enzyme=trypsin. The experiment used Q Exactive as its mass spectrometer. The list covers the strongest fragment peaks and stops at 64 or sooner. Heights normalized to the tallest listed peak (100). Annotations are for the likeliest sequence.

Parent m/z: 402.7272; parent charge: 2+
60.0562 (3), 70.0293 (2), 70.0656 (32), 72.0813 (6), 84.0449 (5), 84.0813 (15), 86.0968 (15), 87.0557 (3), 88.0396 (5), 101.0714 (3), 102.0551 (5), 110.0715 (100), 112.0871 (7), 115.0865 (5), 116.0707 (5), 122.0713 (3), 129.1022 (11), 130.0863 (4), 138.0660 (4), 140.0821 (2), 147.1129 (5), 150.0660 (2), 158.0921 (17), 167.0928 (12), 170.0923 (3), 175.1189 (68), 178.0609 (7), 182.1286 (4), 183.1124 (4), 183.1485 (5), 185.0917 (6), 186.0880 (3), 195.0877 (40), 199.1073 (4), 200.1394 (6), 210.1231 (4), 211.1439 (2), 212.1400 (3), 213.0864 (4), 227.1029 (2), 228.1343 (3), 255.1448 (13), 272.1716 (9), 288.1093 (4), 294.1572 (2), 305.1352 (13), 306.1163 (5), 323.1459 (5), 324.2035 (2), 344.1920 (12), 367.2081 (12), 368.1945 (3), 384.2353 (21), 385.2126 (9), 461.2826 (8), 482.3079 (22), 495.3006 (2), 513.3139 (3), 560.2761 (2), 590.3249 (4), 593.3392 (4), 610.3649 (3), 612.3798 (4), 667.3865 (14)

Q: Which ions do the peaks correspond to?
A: Imm-P (70.0656), Imm-Q-NH3 (84.0449), Imm-L/I (86.0968), Imm-Q (101.0714), Imm-H (110.0715), Imm-R-NH3 (112.0871), y1-NH3 (158.0921), a2 (167.0928), y1 (175.1189), internal PI-CO (183.1485), internal GQ (186.0880), b2 (195.0877), internal PI (211.1439), y2-NH3 (255.1448), y2 (272.1716), b3-H2O (305.1352), b3-NH3 (306.1163), b3 (323.1459), y4 (482.3079), y5-NH3 (593.3392), y5 (610.3649), y6 (667.3865)

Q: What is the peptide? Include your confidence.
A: {"HGQPIPR": "98%"}